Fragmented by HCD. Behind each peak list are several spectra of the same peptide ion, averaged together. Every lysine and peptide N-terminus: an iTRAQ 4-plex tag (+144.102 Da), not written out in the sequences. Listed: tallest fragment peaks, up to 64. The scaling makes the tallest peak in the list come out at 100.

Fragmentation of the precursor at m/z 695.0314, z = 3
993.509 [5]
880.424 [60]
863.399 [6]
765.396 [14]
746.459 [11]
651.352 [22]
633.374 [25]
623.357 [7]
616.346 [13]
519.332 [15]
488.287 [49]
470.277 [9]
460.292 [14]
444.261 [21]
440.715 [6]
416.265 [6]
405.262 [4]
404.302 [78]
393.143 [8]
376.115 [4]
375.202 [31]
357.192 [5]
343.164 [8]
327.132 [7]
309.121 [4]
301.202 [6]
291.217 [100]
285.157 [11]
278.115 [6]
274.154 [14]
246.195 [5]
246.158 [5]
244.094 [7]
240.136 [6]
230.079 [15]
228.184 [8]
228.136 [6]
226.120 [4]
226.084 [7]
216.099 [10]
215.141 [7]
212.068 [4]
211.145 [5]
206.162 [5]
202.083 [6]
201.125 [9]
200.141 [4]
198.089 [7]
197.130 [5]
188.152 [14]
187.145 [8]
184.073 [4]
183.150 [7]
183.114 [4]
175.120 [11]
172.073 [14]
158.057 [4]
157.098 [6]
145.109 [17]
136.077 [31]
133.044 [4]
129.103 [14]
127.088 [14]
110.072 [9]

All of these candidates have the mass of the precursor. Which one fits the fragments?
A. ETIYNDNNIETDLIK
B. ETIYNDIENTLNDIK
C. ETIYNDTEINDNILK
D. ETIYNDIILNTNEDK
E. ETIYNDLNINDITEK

B
Per candidate, the matched b and y ions number 8 for A, 12 for B, 9 for C, 8 for D and 8 for E.

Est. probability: 99%
Peak annotations:
m/z 136.077: imm(Y)
m/z 145.109: tag ion
m/z 187.145: TI-CO internal
m/z 197.130: TI-H2O internal
m/z 198.089: NT-H2O internal
m/z 200.141: LN-CO internal
m/z 202.083: ND-CO internal
m/z 215.141: TI internal
m/z 216.099: NT internal
m/z 226.084: EN-H2O internal
m/z 228.136: LN internal
m/z 230.079: ND internal
m/z 244.094: EN internal
m/z 246.158: a1+
m/z 274.154: b1+
m/z 278.115: YN internal
m/z 291.217: y1+
m/z 343.164: NDI internal
m/z 357.192: b2-H2O+
m/z 375.202: b2+
m/z 393.143: YND internal
m/z 404.302: y2+
m/z 460.292: a3+
m/z 470.277: b3-H2O+
m/z 488.287: b3+
m/z 519.332: y3+
m/z 616.346: y4-NH3+
m/z 623.357: a4+
m/z 633.374: y4+
m/z 651.352: b4+
m/z 746.459: y5+
m/z 765.396: b5+
m/z 863.399: b6-NH3+
m/z 880.424: b6+
m/z 993.509: b7+